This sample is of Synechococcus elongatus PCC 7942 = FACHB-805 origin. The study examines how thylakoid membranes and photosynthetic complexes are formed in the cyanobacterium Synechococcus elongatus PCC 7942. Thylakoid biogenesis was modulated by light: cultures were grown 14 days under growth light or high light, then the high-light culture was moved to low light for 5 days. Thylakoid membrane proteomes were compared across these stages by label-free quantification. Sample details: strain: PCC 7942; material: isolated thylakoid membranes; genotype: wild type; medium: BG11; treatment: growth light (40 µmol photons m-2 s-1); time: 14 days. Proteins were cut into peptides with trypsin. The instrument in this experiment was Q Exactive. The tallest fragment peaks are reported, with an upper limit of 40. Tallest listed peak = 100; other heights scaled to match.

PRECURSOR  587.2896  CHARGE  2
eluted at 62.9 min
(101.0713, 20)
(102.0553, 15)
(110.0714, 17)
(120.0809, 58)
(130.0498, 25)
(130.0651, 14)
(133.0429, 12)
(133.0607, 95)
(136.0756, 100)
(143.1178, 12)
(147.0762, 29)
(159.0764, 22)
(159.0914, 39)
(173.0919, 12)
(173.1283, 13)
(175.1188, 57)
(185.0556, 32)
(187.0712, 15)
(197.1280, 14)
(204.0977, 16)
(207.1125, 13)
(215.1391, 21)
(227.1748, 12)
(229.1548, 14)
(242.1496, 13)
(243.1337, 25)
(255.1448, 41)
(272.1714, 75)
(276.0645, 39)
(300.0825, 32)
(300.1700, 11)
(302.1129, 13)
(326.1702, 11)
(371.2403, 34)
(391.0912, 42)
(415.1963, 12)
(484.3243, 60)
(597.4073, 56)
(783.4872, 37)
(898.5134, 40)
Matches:
#1 DC(cam)DWLLVPR	very strong
PTMs: carbamidomethylation on C2
Chemical formula: C52H80N14O15S
Calculated mass: 1172.5648 Da
Precursor error: -0.2 ppm
Intensity explained: 49%
Cleavages seen: 7 of 8
From protein: ABC1 atypical kinase-like domain-containing protein (Synpcc7942_0868, Q31PX1)
Taxon: Synechococcus elongatus
Observed mass: 1172.565 Da
Order not shown by the fragments: D1-C2
Assigned peaks:
imm(C(cam)): 133.04
imm(W): 159.09
y1+: 175.12
internal-VP: 197.13
internal-LL: 227.17
y2-NH3+: 255.14
y2+: 272.17
b2+: 276.06
internal-WL: 300.17
internal-DW: 302.11
y3+: 371.24
b3+: 391.09
internal-DWL: 415.20
y4+: 484.32
y5+: 597.41
y6+: 783.49
y7+: 898.51